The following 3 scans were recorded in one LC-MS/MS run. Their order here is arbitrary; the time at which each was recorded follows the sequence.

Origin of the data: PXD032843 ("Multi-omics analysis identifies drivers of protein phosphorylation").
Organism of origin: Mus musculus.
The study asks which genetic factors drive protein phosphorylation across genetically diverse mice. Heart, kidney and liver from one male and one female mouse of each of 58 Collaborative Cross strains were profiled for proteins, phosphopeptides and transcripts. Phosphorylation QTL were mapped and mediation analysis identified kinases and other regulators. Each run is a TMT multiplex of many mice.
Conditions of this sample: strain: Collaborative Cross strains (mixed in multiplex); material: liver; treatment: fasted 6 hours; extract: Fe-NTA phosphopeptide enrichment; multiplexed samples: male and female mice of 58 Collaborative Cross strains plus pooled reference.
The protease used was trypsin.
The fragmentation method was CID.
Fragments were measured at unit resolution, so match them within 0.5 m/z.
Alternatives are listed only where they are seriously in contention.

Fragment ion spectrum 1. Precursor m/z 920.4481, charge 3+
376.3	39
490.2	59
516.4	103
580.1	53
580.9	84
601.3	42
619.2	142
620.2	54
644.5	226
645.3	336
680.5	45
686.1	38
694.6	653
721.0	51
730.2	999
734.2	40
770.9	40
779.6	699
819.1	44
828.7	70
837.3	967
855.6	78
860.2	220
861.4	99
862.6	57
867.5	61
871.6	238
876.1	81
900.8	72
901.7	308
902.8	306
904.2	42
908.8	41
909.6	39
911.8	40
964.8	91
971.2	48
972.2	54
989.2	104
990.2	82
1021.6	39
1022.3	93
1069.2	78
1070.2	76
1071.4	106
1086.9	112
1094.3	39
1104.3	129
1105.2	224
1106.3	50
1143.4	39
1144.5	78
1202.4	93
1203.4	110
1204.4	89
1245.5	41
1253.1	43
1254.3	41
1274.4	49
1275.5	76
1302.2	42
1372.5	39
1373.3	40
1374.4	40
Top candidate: [TMT6plex]-K[TMT6plex]EEGEQEVAVDEGS[Phospho]DENK[TMT6plex]
Est. probability: 99%
Peaks accounted for:
376.3,y1+
619.2,y3+
1202.4,y8+
516.4,b5++
645.3,b7++
694.6,b8++
730.2,b9++
779.6,b10++
837.3,b11++
901.7,b12++
1071.4,b15++
964.8,b14-H3PO4++
1022.3,b15-H3PO4++
1086.9,b16-H3PO4++ or y17++
620.2,y3+ isotope
tR = 35.2 min

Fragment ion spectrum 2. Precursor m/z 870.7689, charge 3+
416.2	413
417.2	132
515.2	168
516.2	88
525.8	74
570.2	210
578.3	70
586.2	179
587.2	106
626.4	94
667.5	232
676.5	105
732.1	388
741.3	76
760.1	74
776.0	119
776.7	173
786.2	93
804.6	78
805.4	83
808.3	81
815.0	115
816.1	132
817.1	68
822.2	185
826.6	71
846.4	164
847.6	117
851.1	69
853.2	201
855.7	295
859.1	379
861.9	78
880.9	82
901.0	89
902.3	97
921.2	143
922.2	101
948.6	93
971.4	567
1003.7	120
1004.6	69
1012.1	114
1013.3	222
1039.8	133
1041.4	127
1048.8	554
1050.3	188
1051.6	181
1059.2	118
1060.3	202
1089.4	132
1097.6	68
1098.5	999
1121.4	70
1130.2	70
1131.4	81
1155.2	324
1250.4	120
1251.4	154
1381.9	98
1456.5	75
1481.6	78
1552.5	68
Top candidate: [TMT6plex]-VS[Phospho]LQALEAETEAGTDAEAVIQR
Est. probability: 99%
Peaks accounted for:
416.2,y3+
515.2,y4+
586.2,y5+
786.2,y7+
1059.2,y10+
902.3,y17++
808.3,b5+
921.2,b6+
1050.3,b7+
525.8,b7++
1121.4,b8+
1250.4,b9+
741.3,b11++
776.7,b12++
804.6,b13++
855.7,b14++
948.6,b16++
1013.3,b17++
1098.5,b19++
1041.4,y10-H2O+
732.1,b11-H2O++
846.4,b14-H2O++
1048.8,b18++ or b19-H3PO4++
417.2,y3+ isotope
922.2,b6+ isotope
tR = 151.1 min

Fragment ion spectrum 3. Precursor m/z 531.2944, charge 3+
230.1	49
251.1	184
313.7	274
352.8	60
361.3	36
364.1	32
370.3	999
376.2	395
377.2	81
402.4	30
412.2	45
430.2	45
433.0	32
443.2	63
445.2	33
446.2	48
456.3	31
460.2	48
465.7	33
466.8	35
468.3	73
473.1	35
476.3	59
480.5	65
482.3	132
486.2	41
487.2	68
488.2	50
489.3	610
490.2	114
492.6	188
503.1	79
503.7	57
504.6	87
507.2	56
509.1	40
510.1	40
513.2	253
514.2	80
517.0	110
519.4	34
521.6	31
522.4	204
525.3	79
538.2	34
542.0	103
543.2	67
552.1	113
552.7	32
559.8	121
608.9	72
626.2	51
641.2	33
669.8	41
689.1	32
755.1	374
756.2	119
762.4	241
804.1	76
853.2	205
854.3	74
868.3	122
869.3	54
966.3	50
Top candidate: [TMT6plex]-IS[Phospho]MPDLHLK[TMT6plex]
Est. probability: 99%
Peaks accounted for:
376.2,y1+
489.3,y2+
626.2,y3+
313.7,y3++
370.3,y4++
476.3,y6++
542.0,y7++
510.1,b2+
641.2,b3+
853.2,b5+
966.3,b6+
552.1,b7++
608.9,b8++
412.2,b2-H3PO4+
868.3,b6-H3PO4+
503.1,b7-H3PO4++
559.8,b8-H3PO4++
482.3,a2+
377.2,y1+ isotope
490.2,y2+ isotope
854.3,b5+ isotope
869.3,b6-H3PO4+ isotope
tR = 128.2 min